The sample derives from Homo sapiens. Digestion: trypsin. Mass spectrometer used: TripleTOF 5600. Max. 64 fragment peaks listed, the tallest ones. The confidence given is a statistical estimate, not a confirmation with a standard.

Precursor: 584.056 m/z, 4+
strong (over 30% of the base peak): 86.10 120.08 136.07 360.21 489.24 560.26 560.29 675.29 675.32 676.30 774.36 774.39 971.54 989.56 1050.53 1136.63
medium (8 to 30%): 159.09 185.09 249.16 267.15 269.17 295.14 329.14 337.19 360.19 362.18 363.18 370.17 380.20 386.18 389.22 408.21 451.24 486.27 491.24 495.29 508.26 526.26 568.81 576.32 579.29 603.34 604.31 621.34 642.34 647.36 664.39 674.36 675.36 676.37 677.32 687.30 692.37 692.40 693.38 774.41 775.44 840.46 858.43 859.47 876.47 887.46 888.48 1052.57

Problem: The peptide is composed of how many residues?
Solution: Number of residues: 20.

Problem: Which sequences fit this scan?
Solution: QLHELAPSIFFYLVDAEQGR, very strong

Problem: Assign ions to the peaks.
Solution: 86.10: immonium L/I, 120.08: immonium F, 360.21: y3, 362.18: b3-17, 380.20: int. LHE, 451.24: int. HELA, 486.27: b9-18^2+, 489.24: y4, 491.24: b4-17, 495.29: b9^2+, 508.26: b4, 560.29: y5, 568.81: b10^2+, 603.34: b5-18, 604.31: b5-17, 621.34: b5, 642.34: b11^2+, 664.39: a6, 674.36: b6-18, 675.32: y6, 675.36: b6-17, 692.37: b6, 774.39: y7, 858.43: b8-18, 876.47: b8, 887.46: y8, 971.54: b9-18, 989.56: b9, 1050.53: y9, 1136.63: b10

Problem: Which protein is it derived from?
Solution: ER membrane protein complex subunit 1 (EMC1, Q8N766), residues 661 to 680.